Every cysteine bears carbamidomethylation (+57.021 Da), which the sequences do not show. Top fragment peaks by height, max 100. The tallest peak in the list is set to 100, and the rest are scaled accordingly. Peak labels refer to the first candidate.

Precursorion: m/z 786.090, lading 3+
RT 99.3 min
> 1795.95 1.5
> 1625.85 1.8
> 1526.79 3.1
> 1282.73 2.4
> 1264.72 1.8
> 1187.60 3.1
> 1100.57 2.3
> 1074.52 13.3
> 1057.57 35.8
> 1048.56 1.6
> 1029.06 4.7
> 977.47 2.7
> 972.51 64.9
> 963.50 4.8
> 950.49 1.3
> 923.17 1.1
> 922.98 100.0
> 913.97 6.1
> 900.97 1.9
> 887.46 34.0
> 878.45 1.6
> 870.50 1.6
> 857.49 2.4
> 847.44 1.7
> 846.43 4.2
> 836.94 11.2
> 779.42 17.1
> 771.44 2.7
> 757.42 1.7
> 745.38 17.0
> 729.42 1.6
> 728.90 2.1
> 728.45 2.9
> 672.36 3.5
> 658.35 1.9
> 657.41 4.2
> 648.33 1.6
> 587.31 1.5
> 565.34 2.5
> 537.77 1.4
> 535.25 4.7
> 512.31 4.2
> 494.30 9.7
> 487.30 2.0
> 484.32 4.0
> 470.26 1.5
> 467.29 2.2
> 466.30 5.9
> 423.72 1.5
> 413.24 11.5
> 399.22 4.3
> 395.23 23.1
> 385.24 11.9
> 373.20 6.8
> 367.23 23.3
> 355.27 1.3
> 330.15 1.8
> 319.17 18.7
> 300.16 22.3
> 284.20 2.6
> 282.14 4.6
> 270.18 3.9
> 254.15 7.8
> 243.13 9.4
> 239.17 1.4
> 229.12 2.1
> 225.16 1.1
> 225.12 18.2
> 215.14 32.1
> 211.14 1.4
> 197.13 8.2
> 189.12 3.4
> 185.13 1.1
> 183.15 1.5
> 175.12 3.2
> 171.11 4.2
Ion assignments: 175.12 is y(1) +R, 319.17 is y(3) +SG, 535.25 is y(5) +TD, 648.33 is y(6) +I, 745.38 is y(7) +P, 373.20 is y(7)^2, 846.43 is y(8) +T, 423.72 is y(8)^2, 977.47 is y(9) +M, 1074.52 is y(10) +P, 537.77 is y(10)^2, 1187.60 is y(11) +L, 672.36 is y(12)^2 +R, 728.90 is y(13)^2 +L, 779.42 is y(14)^2 +T, 836.94 is y(15)^2 +D, 887.46 is y(16)^2 +T, 922.98 is y(17)^2 +A, 972.51 is y(18)^2 +V, 1029.06 is y(19)^2 +L, 1057.57 is y(20)^2 +G, 243.13 is b(2) +EL, 300.16 is b(3) +G, 413.24 is b(4) +L, 512.31 is b(5) +V, 1282.73 is b(12), 878.45 is y(16)-H2O^2, 913.97 is y(17)-H2O^2, 963.50 is y(18)-H2O^2, 1048.56 is y(20)-H2O^2, 225.12 is b(2)-H2O, 282.14 is b(3)-H2O, 395.23 is b(4)-H2O, 494.30 is b(5)-H2O, 565.34 is b(6)-H2O, 1264.72 is b(12)-H2O, 215.14 is a(2), 385.24 is a(4), 171.11 is internal LG, 183.15 is internal LP-CO, 211.14 is internal LP, 270.18 is internal GLV, 284.20 is internal LGL, 330.15 is internal PMT
Possible identities: {"ELGLVATDTLRLPMTPITDSGR": "confident"}
Modified residues: none
Explained intensity: 84%
Measured neutral mass: 2355.248 Da
Residues whose order the peaks leave open: E1-L2, T18-D19, S20-G21

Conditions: Material from Escherichia coli was analysed. Sample details: strain: K-12; material: cell pellet; medium: M9 minimal medium with glucose. Digestion was done with trypsin. Acquired on Q Exactive Plus with HCD.